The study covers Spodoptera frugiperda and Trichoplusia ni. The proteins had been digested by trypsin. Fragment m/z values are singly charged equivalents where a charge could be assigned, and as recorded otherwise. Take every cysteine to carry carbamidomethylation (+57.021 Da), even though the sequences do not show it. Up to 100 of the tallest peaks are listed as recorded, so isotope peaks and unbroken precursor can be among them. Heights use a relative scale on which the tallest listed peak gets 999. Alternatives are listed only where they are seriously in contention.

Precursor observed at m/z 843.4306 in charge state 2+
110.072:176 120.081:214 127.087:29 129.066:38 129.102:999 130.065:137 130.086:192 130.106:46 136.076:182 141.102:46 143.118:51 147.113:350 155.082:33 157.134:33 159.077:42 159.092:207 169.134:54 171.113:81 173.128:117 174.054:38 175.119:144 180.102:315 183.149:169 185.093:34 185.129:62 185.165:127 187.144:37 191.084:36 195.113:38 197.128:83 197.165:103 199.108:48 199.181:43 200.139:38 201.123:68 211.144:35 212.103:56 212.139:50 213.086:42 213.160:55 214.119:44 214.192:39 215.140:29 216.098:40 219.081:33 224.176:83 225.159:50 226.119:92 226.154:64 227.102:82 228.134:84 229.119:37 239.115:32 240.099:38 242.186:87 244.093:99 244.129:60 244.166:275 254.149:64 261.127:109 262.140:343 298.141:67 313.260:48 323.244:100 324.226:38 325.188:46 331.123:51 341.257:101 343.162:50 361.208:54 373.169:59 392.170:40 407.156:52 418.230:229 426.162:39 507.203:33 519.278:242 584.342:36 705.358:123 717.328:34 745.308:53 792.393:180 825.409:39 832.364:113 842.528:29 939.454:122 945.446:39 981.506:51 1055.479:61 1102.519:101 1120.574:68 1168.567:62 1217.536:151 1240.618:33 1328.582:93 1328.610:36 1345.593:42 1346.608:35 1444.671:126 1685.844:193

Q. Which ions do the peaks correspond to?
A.
| m/z | ion |
|---|---|
| 147.11 | y1 +K |
| 262.14 | y2 +D |
| 361.21 | y3 +V |
| 418.23 | y4 +G |
| 519.28 | y5 +T |
| 705.36 | y6 +W |
| 792.39 | y7 +S |
| 939.45 | y8 +F |
| 1102.52 | y9 +Y |
| 1217.54 | y10 +D |
| 1345.59 | y11 +Q |
| 1444.67 | y12 +V |
| 242.19 | b2 +KL |
| 341.26 | b3 +V |
| 584.34 | b5 +QD |
| 981.51 | b8 +YFS |
| 129.10 | y1-H2O |
| 130.09 | y1-NH3 |
| 244.13 | y2-H2O |
| 1328.58 | y11-NH3 |
| 224.18 | b2-H2O |
| 225.16 | b2-NH3 |
| 323.24 | b3-H2O |
| 324.23 | b3-NH3 |
| 214.19 | a2 |
| 313.26 | a3 |
| 1685.84 | parent |
| 343.16 | int VQD |
| 373.17 | int TGVD |
| 407.16 | int QDY |
| 120.08 | imm. F |
| 136.08 | imm. Y |
| 159.09 | imm. W |
| 130.11 | y1-H2O iso1 |
| 1346.61 | y11 iso1 |

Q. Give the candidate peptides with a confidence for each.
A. KLVQDYFSWTGVDK
Match confidence: 0.99
Competing matches: n/a

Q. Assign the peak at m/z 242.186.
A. The ion b2 gives the peak at m/z 242.186; it corresponds to the first 2 residues (KL), charge 1+.